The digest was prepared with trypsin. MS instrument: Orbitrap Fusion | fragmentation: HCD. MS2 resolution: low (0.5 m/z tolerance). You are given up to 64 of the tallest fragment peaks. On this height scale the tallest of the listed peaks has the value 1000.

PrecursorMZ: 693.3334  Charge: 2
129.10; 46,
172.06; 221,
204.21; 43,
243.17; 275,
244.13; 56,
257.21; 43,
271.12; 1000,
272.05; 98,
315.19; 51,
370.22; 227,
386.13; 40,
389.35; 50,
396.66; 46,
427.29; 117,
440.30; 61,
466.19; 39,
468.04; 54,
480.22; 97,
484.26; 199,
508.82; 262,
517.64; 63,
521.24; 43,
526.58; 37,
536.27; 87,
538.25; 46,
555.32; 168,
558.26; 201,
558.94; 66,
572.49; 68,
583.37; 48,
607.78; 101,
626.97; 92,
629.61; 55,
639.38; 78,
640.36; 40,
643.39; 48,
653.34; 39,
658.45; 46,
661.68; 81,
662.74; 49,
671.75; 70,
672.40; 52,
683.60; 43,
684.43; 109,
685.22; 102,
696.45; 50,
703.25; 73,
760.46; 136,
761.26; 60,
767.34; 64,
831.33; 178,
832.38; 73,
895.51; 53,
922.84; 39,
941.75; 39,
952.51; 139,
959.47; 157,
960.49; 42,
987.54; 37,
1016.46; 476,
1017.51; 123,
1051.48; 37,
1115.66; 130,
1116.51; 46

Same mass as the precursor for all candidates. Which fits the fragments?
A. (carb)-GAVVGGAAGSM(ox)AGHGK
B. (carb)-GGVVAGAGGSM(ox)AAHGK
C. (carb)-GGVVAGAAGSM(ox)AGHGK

A, peptide (carb)-GAVVGGAAGSM(ox)AGHGK.

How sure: high
Assignments: {"b3": 271.12, "y12": 1016.46, "a3": 243.17, "y12++": 508.82, "b4": 370.22, "b2": 172.06, "y13++": 558.26, "b6": 484.26, "y9": 831.33, "b7": 555.32, "y11": 959.47, "y8": 760.46, "y13": 1115.66, "y12 M+1": 1017.51, "b5": 427.29, "precursor-H2O++": 684.43, "y14++": 607.78, "y11++": 480.22, "y7": 703.25, "y9 M+1": 832.38, "y8 M+1": 761.26, "y15++": 643.39, "y13 M+1": 1116.51, "y1-H2O": 129.10, "y2": 204.21, "b6-H2O": 466.19}